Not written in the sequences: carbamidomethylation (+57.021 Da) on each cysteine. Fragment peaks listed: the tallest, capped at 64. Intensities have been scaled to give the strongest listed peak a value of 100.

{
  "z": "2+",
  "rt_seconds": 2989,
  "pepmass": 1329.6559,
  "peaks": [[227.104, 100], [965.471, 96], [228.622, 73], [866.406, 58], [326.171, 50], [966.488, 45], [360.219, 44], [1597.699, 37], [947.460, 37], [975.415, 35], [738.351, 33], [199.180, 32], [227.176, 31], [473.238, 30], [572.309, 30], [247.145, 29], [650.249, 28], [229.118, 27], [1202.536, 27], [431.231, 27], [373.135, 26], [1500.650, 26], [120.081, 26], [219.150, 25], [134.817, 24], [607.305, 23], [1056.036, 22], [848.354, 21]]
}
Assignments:
227.10 → int(PE)
965.47 → b9
866.41 → b8
326.17 → int(PEV)
360.22 → y3
1597.70 → b14-NH3
947.46 → b9-H2O
738.35 → b7
199.18 → int(II-CO)
227.18 → int(II)
473.24 → int(PEVF)
572.31 → int(PEVFV)
247.15 → int(VF)
229.12 → y2-H2O
431.23 → b4-H2O
373.14 → int(NEE)
1500.65 → b13
120.08 → Imm-F
219.15 → int(VF-CO)
607.31 → b6
Best match: AITYSAMQVYNEENPEVFVIIDI (probable)
Mods: none; Elemental formula: C121H184N26O39S; Calculated mass: 2657.2935 Da; Error: +1.4 ppm; Matched intensity: 74%; Bond coverage: 6 of 22; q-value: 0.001; Taxon: Homo sapiens; Measured neutral mass: 2657.297 Da

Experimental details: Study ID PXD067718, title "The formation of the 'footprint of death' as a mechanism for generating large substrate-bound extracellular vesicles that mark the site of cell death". Sample organism: Homo sapiens. Conditions of this sample: strain: A431; treatment: BH3-mimetic cocktail (ABT-737 plus S63845); dose: 2.5 µM ABT-737, 0.5 µM S63845. Protease: trypsin. Setup: Orbitrap Eclipse, HCD.